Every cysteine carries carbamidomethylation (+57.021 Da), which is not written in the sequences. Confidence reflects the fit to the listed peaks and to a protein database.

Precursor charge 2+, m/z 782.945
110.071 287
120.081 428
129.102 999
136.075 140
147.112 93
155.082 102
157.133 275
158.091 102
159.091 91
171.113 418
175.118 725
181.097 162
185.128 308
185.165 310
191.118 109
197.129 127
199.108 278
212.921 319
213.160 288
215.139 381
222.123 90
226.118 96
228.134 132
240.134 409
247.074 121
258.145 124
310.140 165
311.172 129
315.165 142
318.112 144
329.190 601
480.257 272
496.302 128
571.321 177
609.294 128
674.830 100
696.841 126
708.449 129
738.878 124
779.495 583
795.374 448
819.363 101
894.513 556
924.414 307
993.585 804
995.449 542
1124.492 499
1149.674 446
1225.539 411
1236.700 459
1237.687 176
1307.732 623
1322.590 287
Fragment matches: 175.118 is y_1 +R | 496.302 is y_4 +AHI | 708.449 is y_6 +VL | 779.495 is y_7 +A | 894.513 is y_8 +D | 993.585 is y_9 +V | 1149.674 is y_11 +GV | 1236.700 is y_12 +S | 1307.732 is y_13 +A | 258.145 is b_2 +EK | 158.091 is y_1-NH3 | 240.134 is b_2-H2O | 311.172 is b_3-H2O | 315.165 is internal ASGV | 110.071 is imm(H)
Plausible peptides:
1. EKASGVVDAVLAHIR (prob. 99%)
Monoisotopic mass: 1563.8733 Da; Intensity explained: 36%; Cleavages seen: 9 of 14; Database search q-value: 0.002; Protein match: Histone family protein DNA-binding protein (HYPDE_28758, N0BA69); Neutral mass: 1563.875 Da; Residues whose order the peaks leave open: E1-K2, G5-V6, V10-L11, A12-I14

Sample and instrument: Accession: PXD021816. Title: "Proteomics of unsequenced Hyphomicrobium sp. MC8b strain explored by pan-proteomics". Source organism: Hyphomicrobium sp. MC8b. Experimental condition: strain: MC8b; material: cells; medium: mineral minimal medium; time: exponential phase; genome: PRJEB40967. The sample was digested using trypsin. Mass spectrometer used: Q Exactive HF.